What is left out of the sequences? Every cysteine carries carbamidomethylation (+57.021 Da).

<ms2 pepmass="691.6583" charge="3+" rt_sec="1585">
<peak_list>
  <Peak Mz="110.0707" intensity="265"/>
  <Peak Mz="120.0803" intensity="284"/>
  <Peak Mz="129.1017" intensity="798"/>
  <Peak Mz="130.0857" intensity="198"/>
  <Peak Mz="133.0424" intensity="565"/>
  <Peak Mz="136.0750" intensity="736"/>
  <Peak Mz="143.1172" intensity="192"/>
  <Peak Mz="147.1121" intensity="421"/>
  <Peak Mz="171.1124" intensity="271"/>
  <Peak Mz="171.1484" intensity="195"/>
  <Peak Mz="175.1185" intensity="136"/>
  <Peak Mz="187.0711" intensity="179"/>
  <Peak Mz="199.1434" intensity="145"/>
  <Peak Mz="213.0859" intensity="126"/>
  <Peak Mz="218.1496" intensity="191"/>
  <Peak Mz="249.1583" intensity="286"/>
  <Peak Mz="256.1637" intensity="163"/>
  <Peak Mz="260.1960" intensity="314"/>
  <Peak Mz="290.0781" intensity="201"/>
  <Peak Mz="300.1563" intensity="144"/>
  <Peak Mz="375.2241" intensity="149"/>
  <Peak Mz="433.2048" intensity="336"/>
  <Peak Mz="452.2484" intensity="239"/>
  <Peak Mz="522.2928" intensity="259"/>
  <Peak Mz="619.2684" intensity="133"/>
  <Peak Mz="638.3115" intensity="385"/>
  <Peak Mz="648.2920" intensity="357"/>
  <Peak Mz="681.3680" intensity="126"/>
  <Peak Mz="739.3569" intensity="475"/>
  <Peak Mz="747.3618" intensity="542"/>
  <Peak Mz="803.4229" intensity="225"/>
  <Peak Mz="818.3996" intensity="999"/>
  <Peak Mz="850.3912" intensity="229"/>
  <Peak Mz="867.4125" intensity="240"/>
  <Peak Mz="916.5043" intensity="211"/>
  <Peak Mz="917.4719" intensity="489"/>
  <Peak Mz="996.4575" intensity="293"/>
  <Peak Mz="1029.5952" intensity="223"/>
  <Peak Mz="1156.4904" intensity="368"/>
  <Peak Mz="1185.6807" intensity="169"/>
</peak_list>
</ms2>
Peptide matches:
#1 KPDGSYVAVCEQTGESFAK, probability 99%
Calculated monoisotopic mass: 2071.9521 Da | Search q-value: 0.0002 | Precursor neutral mass: 2071.953 Da | Order not shown by the fragments: K1-Y6, G14-E15, S16-F17
Ion assignments:
m/z 818.3996: b8
m/z 129.1017: y1-18
m/z 136.0750: Imm-Y
m/z 133.0424: Imm-C(cam)
m/z 747.3618: b7
m/z 917.4719: b9
m/z 739.3569: y7
m/z 147.1121: y1
m/z 638.3115: y6
m/z 1156.4904: y10
m/z 648.2920: b6
m/z 996.4575: y9
m/z 120.0803: Imm-F
m/z 171.1124: internal-VA
m/z 867.4125: y8
m/z 452.2484: y4
m/z 850.3912: y8-17
m/z 290.0781: internal-CE
m/z 130.0857: y1-17
m/z 143.1172: internal-VA-28
m/z 218.1496: y2
m/z 187.0711: internal-GE
m/z 619.2684: y11-18(2+)
m/z 213.0859: internal-PD

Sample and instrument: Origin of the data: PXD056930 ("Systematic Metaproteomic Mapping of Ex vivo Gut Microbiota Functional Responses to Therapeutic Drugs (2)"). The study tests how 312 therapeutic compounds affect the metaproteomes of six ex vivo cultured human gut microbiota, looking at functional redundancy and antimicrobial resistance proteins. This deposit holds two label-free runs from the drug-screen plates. Conditions of this sample: organism: human gut metagenome; material: feces (ex vivo cultured gut microbiota). The proteins had been digested by trypsin. The instrument in this experiment was Orbitrap Exploris 480; ions were fragmented by HCD.